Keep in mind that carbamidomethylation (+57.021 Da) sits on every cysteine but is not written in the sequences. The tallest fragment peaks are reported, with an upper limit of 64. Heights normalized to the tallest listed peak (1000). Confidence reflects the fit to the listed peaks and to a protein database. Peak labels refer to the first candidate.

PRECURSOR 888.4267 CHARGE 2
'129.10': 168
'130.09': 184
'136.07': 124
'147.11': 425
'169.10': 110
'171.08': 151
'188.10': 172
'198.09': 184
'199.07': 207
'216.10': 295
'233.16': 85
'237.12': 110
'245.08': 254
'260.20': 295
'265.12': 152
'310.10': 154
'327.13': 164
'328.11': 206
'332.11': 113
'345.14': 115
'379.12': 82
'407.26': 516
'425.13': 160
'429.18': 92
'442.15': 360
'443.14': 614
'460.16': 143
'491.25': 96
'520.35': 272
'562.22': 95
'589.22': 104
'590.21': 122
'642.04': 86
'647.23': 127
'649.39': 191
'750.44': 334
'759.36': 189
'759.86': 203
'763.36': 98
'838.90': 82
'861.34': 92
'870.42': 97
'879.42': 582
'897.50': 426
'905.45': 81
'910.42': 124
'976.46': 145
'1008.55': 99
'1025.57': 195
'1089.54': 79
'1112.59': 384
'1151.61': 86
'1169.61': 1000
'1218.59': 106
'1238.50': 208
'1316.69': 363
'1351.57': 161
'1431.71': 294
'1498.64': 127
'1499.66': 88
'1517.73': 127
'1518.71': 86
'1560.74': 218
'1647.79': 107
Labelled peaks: 147.11 y1 +K, 260.20 y2 +I, 407.26 y3 +F, 520.35 y4 +I, 649.39 y5 +E, 750.44 y6 +T, 897.50 y7 +F, 1025.57 y8 +Q, 1112.59 y9 +S, 1169.61 y10 +G, 1316.69 y11 +F, 1431.71 y12 +D, 1560.74 y13 +E, 1647.79 y14 +S, 216.10 b2 +QS, 345.14 b3 +E, 460.16 b4 +D, 129.10 y1-H2O, 130.09 y1-NH3, 1008.55 y8-NH3, 1151.61 y10-H2O, 198.09 b2-H2O, 199.07 b2-NH3, 327.13 b3-H2O, 328.11 b3-NH3, 442.15 b4-H2O, 443.14 b4-NH3, 589.22 b5-H2O, 590.21 b5-NH3, 647.23 b6-NH3, 861.34 b8-H2O, 1238.50 b11-H2O, 1351.57 b12-H2O, 1498.64 b13-H2O, 188.10 a2, 879.42 precursor-H2O 2+, 245.08 int. ED, 332.11 int. SED, 491.25 int. FTEI
Candidate sequences:
#1 QSEDFGSQFTEIFIK, 99%
Mods: none | Chemical formula: C81H118N18O27 | Monoisotopic mass: 1774.8414 Da | Share of listed intensity explained: 77% | Cleavages seen: 14 of 14 | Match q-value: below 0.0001 | Order not shown by the fragments: none

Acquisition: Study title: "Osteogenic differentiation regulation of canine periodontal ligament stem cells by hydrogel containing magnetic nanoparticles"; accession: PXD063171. The analysed material came from Canis lupus lupus. The sample: material: periodontal ligament stem cells. Enzyme used for proteolysis: trypsin. The data come from Q Exactive.